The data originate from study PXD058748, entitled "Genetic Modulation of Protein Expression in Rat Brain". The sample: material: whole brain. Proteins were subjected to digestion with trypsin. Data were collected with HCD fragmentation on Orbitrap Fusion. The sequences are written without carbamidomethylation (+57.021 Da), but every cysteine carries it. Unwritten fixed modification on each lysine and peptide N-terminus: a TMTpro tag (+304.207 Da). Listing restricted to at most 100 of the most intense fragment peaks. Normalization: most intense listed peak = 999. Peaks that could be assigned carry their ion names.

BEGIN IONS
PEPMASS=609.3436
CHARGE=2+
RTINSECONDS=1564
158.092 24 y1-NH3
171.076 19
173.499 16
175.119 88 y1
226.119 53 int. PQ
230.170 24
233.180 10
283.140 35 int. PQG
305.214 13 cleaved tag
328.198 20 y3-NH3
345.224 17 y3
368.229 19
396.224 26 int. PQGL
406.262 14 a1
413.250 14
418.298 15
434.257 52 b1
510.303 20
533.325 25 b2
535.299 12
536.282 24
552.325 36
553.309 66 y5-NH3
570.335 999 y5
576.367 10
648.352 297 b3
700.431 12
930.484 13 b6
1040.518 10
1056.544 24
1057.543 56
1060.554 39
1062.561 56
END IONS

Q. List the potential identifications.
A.
1. EVDPQGLR 0.99

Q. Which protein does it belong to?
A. Dynamin-2 (Dnm2, P39052), residues 192 to 199 (other genes whose proteins hold it: 1).

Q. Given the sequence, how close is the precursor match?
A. Theory gives m/z 609.3441; the error is then -0.8 ppm.

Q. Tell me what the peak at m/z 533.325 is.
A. Identity of m/z 533.325: b2 - the first 2 residues (EV), charge 1+.

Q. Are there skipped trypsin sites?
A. None were missed.